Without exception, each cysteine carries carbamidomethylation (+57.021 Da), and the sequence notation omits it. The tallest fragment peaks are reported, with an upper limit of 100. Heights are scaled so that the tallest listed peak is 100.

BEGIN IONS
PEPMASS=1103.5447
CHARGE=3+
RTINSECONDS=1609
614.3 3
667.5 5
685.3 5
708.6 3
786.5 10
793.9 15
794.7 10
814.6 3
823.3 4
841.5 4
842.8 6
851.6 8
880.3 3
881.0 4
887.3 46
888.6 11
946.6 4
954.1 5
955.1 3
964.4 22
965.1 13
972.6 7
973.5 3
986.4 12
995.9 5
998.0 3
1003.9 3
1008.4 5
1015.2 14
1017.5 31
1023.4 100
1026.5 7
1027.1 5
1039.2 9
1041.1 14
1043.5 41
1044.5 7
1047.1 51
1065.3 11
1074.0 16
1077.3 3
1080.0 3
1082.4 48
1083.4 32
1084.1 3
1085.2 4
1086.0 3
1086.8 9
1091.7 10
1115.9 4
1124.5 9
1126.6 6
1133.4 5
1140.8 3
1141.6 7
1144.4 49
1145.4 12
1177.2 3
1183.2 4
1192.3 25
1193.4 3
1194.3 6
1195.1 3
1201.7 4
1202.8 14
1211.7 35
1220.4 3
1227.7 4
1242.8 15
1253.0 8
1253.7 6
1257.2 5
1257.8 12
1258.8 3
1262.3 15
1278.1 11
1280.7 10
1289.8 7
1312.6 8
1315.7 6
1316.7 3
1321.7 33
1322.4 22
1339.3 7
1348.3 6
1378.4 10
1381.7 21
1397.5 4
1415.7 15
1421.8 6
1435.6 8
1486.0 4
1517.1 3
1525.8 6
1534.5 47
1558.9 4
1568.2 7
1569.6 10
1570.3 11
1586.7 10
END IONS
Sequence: AVAPTNLSATRPTTPANDDGTITGVTTAM(ox)EYR (99%)
PTMs: oxidation on M29; Molecular formula: C138H226N40O52S; Calculated mass: 3307.5990 Da; Intensity explained: 62%; Backbone bonds with an ion: 21 of 31; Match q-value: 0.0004; Order not fixed by the main ion series: A1-V2, P4-N6, P15-A16, N17-D19, G20-I22, E30-R32
Annotated peaks:
614.3  y4
685.3  y5
887.3  y7
986.4  y8
1043.5  y9
1144.4  y10
1415.7  y13
880.3  y16++
964.4  y18++
1015.2  y19++
1065.3  y20++
1192.3  y22++
1242.8  y23++
1278.1  y24++
1321.7  y25++
1378.4  y26++
1534.5  y29++
1023.4  y29+++
1569.6  y30++
1047.1  y30+++
1082.4  b11
1280.7  b13
1381.7  b14
1211.7  b25++
1262.3  b26++
1348.3  b28++
1421.8  b29++
1124.5  b23-H2O++
1074.0  b22-H2O++ or y31-H2O+++
1044.5  y9 iso1
1083.4  b11 iso1
1145.4  y10 iso1

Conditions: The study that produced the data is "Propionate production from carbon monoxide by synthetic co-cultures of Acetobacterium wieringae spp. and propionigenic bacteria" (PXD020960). The study covers Acetobacterium wieringae and Anaerotignum neopropionicum DSM 3847. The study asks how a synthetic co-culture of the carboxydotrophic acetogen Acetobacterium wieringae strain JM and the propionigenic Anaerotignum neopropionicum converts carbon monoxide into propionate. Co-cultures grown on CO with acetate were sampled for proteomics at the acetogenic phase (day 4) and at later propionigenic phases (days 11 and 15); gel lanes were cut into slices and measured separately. Proteins were proteolysed with trypsin. Acquisition: CID on LTQ Orbitrap. Expect fragment mass errors of up to 0.5 m/z.